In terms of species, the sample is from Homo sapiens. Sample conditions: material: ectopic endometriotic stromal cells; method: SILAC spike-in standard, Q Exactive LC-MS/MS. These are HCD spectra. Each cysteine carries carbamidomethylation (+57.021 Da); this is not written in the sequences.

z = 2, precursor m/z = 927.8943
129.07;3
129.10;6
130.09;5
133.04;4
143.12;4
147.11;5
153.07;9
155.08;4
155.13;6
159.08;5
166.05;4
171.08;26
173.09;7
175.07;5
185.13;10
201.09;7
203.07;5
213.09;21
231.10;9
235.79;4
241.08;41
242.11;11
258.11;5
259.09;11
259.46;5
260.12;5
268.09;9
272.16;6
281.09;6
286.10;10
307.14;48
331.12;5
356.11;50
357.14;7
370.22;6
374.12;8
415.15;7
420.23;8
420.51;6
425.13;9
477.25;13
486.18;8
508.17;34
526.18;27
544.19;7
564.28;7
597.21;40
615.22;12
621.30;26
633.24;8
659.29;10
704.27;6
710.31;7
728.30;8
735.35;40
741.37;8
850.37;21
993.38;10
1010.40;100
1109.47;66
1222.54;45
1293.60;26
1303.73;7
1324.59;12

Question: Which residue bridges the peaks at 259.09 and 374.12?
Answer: The separation is 115.03, consistent with aspartate (D) at residue mass 115.03.

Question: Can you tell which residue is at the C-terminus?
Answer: Lysine (K).

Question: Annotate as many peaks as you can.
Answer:
129.10  y1-H2O+
130.09  y1-NH3+
133.04  immonium C(cam)
147.11  y1+
155.08  TA-H2O internal
173.09  TA internal
175.07  DS-CO internal
185.13  AL internal
203.07  DS internal
231.10  a2+
241.08  b2-H2O+
242.11  STA-H2O internal
259.09  b2+
260.12  STA internal
307.14  y2+
356.11  b3-H2O+
374.12  b3+
420.23  y3+
477.25  y4+
544.19  b5-H2O+
564.28  y5+
615.22  b6-H2O+
621.30  y6+
633.24  b6+
728.30  b7-H2O+
735.35  y7+
850.37  y8+
993.38  y9-NH3+
1010.40  y9+
1109.47  y10+
1222.54  y11+
1293.60  y12+

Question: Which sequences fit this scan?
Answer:
1. EEDSTALVCDNGSGLCK, 0.99

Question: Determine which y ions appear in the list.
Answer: y1, y2, y3, y4, y5, y6, y7, y8, y9, y10, y11 and y12.

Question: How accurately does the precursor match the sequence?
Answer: Since the calculated m/z is 927.8958, the error works out to -1.7 ppm.

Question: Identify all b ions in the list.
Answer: b2, b3 and b6.